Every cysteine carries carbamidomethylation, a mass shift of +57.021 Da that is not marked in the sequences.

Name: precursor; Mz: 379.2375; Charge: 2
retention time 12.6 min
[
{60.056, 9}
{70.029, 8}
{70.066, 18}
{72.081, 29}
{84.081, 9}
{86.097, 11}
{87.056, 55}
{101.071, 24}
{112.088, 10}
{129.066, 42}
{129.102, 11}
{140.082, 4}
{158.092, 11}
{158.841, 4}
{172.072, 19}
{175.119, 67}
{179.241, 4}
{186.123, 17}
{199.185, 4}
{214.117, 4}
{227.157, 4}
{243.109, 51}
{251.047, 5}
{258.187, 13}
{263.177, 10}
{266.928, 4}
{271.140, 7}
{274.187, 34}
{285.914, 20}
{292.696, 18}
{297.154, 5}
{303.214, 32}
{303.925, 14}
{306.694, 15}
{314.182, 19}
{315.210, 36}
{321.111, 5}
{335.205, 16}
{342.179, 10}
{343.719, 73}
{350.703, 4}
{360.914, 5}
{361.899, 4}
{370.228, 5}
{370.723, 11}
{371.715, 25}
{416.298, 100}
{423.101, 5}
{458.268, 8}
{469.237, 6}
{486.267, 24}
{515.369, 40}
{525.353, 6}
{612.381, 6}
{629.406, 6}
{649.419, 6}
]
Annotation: 175.12 y1+ +R; 303.21 y2+ +K; 416.30 y3+ +L; 515.37 y4+ +V; 258.19 y4++; 629.41 y5+ +N; 315.21 y5++; 343.72 y6++ +G; 129.07 b2+ +AG; 243.11 b3+ +N; 342.18 b4+ +V; 158.09 y1-NH3+; 612.38 y5-NH3+; 306.69 y5-NH3++; 335.21 y6-NH3++; 101.07 a2+; 314.18 a4+; 370.23 p-H2O++; 370.72 p-NH3++; 172.07 int GN; 186.12 int NV-CO; 214.12 int NV; 271.14 int GNV; 72.08 immonium V; 84.08 immonium K-NH3; 86.10 immonium L/I; 87.06 immonium N; 112.09 immonium R-NH3
Possible sequences: {"AGNVLKR": "99%"}
Mods: none
Elemental formula: C32H60N12O9
Monoisotopic mass: 756.4606 Da
Mass error: -0.2 ppm
Explained intensity: 73%
Bond coverage: 6 of 6
Precursor neutral mass: 756.460 Da
Residues the ladder does not order: none

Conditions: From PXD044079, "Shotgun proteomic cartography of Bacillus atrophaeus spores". Sample origin: Bacillus atrophaeus ATCC 9372. Conditions of this sample: strain: ATCC 9372; material: spores; extract: SDS-PAGE single band, trypsin digest. The digest was prepared with trypsin. The measurements were made on Q Exactive HF.